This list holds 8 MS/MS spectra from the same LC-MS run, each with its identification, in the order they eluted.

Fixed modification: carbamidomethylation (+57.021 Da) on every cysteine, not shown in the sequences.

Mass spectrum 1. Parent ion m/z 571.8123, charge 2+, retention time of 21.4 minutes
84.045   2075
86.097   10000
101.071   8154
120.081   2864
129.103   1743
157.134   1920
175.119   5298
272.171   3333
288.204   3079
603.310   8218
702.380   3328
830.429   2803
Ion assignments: {"y1": 175.119, "y5": 603.310, "y6": 702.380, "y7": 830.429, "a2": 157.134, "imm(E-H2O)": 84.045, "imm(L/I)": 86.097, "imm(Q)": 101.071}
Top candidate: LAQQVAEEVR [probable]
Modifications: none
Cleavages seen: 4 of 9

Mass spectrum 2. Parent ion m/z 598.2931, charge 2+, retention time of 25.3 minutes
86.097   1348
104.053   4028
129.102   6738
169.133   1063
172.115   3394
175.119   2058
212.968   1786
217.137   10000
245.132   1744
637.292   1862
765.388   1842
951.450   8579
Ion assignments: {"y1": 175.119, "y5": 637.292, "y6": 765.388, "y8": 951.450, "b2": 245.132, "a2": 217.137, "imm(L/I)": 86.097, "imm(M)": 104.053}
Top candidate: MLGEKDFAER [probable]
Modifications: none
Cleavages seen: 4 of 9
From protein: Glutamate--tRNA ligase (gltX, A0A4Y4B246)

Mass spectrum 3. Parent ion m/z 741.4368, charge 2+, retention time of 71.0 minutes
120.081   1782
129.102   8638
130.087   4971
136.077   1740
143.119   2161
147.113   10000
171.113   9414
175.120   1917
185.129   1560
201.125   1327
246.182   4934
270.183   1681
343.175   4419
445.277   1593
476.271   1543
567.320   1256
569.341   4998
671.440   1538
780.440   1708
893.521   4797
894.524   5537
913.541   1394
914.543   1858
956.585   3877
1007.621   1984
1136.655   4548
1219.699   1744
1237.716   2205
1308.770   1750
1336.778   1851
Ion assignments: {"y1": 147.113, "y2": 246.182, "y4": 476.271, "y8": 913.541, "b3": 343.175, "b5": 569.341, "b7": 780.440, "b8": 893.521, "y1-H2O": 129.102, "y1-NH3": 130.087, "y11-NH3": 1237.716, "TV internal": 201.125}
Top candidate: RADLIPNLIETVK [probable]; RADLLPNLIETVK [unlikely]
Modifications: none
Cleavages seen: 7 of 12

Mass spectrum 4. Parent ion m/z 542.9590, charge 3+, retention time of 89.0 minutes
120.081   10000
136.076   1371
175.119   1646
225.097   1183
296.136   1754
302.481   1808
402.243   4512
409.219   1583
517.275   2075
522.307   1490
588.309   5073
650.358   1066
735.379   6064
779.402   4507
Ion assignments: {"y1": 175.119, "y4": 402.243, "y5": 517.275, "y6": 588.309, "y7": 735.379, "b2": 225.097, "b3": 296.136, "b4": 409.219, "b5": 522.307, "b6": 650.358, "b7": 779.402, "imm(F)": 120.081}
Top candidate: SHALLQELFADVGAR [confident]
Modifications: none
Cleavages seen: 11 of 14

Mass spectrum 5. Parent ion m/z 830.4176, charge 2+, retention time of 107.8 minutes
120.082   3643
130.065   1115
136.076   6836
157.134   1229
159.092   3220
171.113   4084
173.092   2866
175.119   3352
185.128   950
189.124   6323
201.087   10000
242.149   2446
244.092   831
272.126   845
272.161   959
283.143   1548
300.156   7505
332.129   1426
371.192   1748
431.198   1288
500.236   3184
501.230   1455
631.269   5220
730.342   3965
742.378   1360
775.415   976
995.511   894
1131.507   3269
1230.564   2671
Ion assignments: {"y2": 189.124, "b2": 201.087, "b3": 300.156, "b4": 371.192, "b5": 500.236, "b6": 631.269, "b7": 730.342, "b11": 1131.507, "b12": 1230.564, "y2-H2O": 171.113, "y3-H2O": 242.149, "a2": 173.092, "a3": 272.161, "AI-CO internal": 157.134, "AI internal": 185.128, "DQ internal": 244.092, "AEM internal": 332.129, "VAEM internal": 431.198}
Top candidate: AEVAEMVSADQVLGAIG [confident]
Modifications: none
Cleavages seen: 9 of 16

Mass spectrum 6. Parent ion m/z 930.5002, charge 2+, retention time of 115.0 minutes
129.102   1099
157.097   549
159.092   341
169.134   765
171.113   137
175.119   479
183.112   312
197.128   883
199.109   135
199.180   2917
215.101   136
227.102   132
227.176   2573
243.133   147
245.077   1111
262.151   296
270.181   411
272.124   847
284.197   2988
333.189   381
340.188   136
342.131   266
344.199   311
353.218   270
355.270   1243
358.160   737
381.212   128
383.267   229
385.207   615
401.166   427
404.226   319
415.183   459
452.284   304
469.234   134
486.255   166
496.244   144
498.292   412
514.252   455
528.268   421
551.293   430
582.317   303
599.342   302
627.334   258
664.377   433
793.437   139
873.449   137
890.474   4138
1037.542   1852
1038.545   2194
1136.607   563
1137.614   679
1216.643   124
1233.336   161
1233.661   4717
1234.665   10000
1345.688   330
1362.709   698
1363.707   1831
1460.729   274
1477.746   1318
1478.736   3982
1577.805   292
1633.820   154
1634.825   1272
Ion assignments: {"y1": 175.119, "y2": 262.151, "y3": 333.189, "y4": 404.226, "y5": 551.293, "y6": 664.377, "y8": 890.474, "y9": 1037.542, "y10": 1136.607, "y11": 1233.661, "y12": 1362.709, "y15": 1633.820, "b2": 227.176, "b3": 284.197, "b4": 383.267, "b5": 498.292, "b6": 627.334, "y8-NH3": 873.449, "y11-NH3": 1216.643, "y12-NH3": 1345.688, "a2": 199.180, "a4": 355.270, "a6": 599.342, "GV-CO internal": 129.102, "GV internal": 157.097, "PV-CO internal": 169.134, "LG internal": 171.113, "PV internal": 197.128, "EP-CO internal": 199.109, "VD internal": 215.101, "EP internal": 227.102, "EL internal": 243.133, "DE internal": 245.077, "LGV internal": 270.181, "GVD internal": 272.124, "PEL internal": 340.188, "DEP internal": 342.131, "PVF internal": 344.199, "LGVD internal": 385.207, "GVDE internal": 401.166, "y9 isotope": 1038.545, "y10 isotope": 1137.614}
Top candidate: LLGVDEPVFPELFAASR [confident]
Modifications: none
Cleavages seen: 14 of 16
From protein: Alanine--tRNA ligase (alaS, A0AAD3X4U3)

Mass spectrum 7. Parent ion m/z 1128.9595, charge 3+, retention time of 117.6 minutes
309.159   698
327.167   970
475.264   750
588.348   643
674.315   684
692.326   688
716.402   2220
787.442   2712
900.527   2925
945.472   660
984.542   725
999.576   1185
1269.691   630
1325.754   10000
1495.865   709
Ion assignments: {"y4": 475.264, "y5": 588.348, "y7": 716.402, "y8": 787.442, "y9": 900.527, "y13": 1325.754, "y15": 1495.865, "b7": 692.326, "b7-H2O": 674.315, "b10-H2O": 945.472, "PTQ-H2O internal": 309.159, "PTQ internal": 327.167}
Top candidate: VAGTSEFVTAIQLDTKLDGIPTQVLAGALTQAR [probable]
Modifications: none
Cleavages seen: 8 of 32

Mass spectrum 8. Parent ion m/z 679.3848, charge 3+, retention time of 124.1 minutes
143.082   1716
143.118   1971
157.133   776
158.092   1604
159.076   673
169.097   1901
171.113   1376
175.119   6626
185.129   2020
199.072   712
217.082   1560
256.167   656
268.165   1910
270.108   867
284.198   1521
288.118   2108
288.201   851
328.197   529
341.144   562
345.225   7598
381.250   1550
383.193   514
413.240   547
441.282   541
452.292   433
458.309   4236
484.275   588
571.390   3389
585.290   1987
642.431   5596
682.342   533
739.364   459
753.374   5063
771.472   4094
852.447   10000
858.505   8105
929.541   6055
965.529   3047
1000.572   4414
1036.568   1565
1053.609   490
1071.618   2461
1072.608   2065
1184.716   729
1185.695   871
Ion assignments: {"y1": 175.119, "y2": 288.201, "y3": 345.225, "y4": 458.309, "y5": 571.390, "y6": 642.431, "y7": 771.472, "y8": 858.505, "y9": 929.541, "y10": 1000.572, "y11": 1071.618, "b2": 171.113, "b3": 284.198, "b4": 413.240, "b6": 585.290, "b7": 682.342, "b8": 753.374, "b9": 852.447, "b10": 965.529, "b11": 1036.568, "y1-NH3": 158.092, "y3-NH3": 328.197, "y4-NH3": 441.282, "y11-H2O": 1053.609, "a2": 143.118, "AA internal": 143.082, "LA-CO internal": 157.133, "AS internal": 159.076, "PA internal": 169.097, "LA internal": 185.129, "SE-H2O internal": 199.072, "SE internal": 217.082, "LAA internal": 256.167, "PAV internal": 268.165, "GDP internal": 270.108, "ASE internal": 288.118, "GDPA internal": 341.144, "PAVL internal": 381.250, "DPAV internal": 383.193}
Top candidate: LGIEGDPAVLAAASEALIGIR [confident]
Modifications: none
Cleavages seen: 18 of 20

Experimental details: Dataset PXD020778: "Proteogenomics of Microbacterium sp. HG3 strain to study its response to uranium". Sample species: Microbacterium sp. Conditions of this sample: strain: HG3. Proteolysis: trypsin. Spectra were acquired on Q Exactive HF.